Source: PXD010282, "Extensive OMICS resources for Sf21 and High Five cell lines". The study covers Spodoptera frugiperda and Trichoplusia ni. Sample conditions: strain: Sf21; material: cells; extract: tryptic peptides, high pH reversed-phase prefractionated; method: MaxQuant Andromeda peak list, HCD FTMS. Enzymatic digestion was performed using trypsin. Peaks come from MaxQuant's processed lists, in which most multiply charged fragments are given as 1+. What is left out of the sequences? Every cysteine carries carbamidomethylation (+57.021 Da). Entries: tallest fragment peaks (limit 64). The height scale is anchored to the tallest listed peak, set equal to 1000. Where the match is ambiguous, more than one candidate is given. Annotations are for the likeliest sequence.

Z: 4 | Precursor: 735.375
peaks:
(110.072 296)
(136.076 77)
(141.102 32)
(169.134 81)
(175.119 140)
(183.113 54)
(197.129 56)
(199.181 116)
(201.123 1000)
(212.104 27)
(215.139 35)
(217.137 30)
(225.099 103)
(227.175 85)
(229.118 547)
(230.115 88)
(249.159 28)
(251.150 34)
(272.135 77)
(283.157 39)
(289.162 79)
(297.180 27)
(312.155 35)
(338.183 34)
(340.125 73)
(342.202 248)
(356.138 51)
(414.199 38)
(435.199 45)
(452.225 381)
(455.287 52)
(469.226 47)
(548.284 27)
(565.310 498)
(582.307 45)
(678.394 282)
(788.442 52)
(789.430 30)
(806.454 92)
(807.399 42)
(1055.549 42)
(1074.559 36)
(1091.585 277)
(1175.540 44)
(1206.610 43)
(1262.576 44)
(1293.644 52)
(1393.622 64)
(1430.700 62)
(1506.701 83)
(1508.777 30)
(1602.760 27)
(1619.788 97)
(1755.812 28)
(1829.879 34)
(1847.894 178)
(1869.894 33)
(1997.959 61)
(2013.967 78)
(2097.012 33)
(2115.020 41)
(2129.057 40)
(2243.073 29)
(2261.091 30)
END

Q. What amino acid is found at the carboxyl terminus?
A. R = arginine.

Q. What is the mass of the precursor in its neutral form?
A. The calculation (m/z − 1.00728) × 4 returns 2937.471 Da.

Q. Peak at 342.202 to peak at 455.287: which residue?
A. Peak-to-peak difference 113.085; matches leucine or isoleucine (L/I), residue mass 113.084.

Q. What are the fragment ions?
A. [(175.119, "y1"), (289.162, "y2"), (452.225, "y3"), (565.310, "y4"), (283.157, "y4++"), (678.394, "y5"), (806.454, "y6"), (1091.585, "y9"), (1206.610, "y10"), (1293.644, "y11"), (1430.700, "y12"), (2129.057, "y18"), (229.118, "b2"), (342.202, "b3"), (455.287, "b4"), (1508.777, "b13"), (1847.894, "b16"), (2261.091, "b20"), (272.135, "y2-NH3"), (435.199, "y3-NH3"), (548.284, "y4-NH3"), (789.430, "y6-NH3"), (1074.559, "y9-NH3"), (1869.894, "y16-H2O"), (1997.959, "y17-H2O"), (1829.879, "b16-H2O"), (2013.967, "b18-H2O"), (2115.020, "b19-H2O"), (2243.073, "b20-H2O"), (201.123, "a2"), (199.181, "LL-CO internal"), (212.104, "TQ-H2O internal"), (225.099, "SH internal"), (227.175, "LL internal"), (230.115, "TQ internal"), (251.150, "HL internal"), (338.183, "SHL internal"), (340.125, "HSD internal"), (356.138, "MSH internal"), (414.199, "PSTQ internal"), (469.226, "LMSH internal"), (110.072, "immonium H"), (136.076, "immonium Y")]

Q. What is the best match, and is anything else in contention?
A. DLLLMSHLQETVQHSDPSTQILYNR
Certainty: 99%
Next best: none in contention

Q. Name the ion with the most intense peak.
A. The annotation at m/z 201.123 is a2, which stands for the first 2 residues (DL), charge 1+, minus CO.